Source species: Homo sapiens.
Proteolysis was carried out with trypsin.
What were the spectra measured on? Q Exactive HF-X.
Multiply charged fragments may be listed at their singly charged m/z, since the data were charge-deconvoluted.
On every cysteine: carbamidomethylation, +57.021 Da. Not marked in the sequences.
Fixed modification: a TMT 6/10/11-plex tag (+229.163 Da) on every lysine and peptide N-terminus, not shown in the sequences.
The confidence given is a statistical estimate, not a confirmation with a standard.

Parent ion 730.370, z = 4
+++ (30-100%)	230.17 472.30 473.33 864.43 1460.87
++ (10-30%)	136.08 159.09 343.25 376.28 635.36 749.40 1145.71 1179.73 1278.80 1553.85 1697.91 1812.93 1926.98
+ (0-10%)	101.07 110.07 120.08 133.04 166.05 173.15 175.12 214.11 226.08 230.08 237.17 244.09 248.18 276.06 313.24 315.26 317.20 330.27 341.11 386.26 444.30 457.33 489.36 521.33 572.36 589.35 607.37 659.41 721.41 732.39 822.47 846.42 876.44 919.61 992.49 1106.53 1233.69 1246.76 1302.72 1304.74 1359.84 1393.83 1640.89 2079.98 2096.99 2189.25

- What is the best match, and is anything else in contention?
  {"IEYNDQNDGSCDVKYWPK": "99%"}

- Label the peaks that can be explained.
  473.33 (y2) | 230.17 (intact tag) | 472.30 (b2) | 864.43 (b5) | 376.28 (y1) | 1697.91 (y10) | 749.40 (b4) | 136.08 (imm Y) | 635.36 (b3) | 159.09 (imm W) | 1278.80 (y6) | 343.25 (b1) | 1553.85 (y8) | 1179.73 (y5) | 1926.98 (y12) | 1812.93 (y11) | 992.49 (b6) | 659.41 (y3) | 732.39 (internal-CDVK) | 1393.83 (y7) | 315.26 (a1) | 1640.89 (y9) | 822.47 (y4) | 237.17 (y2++) | 230.08 (internal-ND) | 2096.99 (b14) | 572.36 (internal-DVK) | 133.04 (imm C(cam)) | 444.30 (a2) | 101.07 (imm Q) | 607.37 (a3) | 846.42 (b5-H2O) | 1106.53 (b7) | 721.41 (a4) | 276.06 (internal-CD) | 521.33 (internal-KY) | 2079.98 (b14-NH3) | 244.09 (internal-DQ) | 457.33 (internal-VK)

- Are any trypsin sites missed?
  It contains 1, located after K14.

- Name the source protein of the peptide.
  Filamin-B (FLNB, O75369), residues 594 to 611.